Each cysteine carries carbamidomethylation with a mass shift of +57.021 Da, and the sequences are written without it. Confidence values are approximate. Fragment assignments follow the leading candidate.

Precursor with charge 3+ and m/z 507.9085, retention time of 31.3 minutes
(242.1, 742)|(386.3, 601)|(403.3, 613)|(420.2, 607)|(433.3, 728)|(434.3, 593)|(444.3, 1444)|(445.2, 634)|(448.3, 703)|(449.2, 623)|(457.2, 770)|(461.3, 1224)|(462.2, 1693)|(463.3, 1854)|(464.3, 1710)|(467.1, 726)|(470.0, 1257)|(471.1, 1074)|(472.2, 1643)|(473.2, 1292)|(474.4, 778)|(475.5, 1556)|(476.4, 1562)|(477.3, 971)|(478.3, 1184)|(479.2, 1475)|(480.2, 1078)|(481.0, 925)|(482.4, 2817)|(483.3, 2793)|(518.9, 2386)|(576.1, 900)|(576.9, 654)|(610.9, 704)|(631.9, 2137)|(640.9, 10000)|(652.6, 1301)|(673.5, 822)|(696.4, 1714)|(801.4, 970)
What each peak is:
242.1 → b2
386.3 → y6^2+
518.9 → y9^2+
576.1 → y10^2+
640.9 → y11^2+
Proposed sequence: LQEDAPPHDCALR
Match probability: 99%
Mods: only the fixed ones | Elemental formula: C63H100N20O22S | Calculated monoisotopic mass: 1520.7042 Da | Intensity explained: 26% | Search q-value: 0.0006 | Taxon: Trypanosoma cruzi | Observed mass: 1520.704 Da

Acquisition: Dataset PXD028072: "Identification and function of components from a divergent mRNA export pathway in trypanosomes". Sample: Trypanosoma cruzi Dm28c. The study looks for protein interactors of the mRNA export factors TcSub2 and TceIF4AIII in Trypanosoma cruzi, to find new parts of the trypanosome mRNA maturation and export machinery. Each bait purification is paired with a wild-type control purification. Sample conditions: strain: Dm28c; treatment: pull-down bait TcSub2. The sample was digested using trypsin. MS used: LTQ Orbitrap XL ETD. Fragment m/z values are accurate only to about 0.5.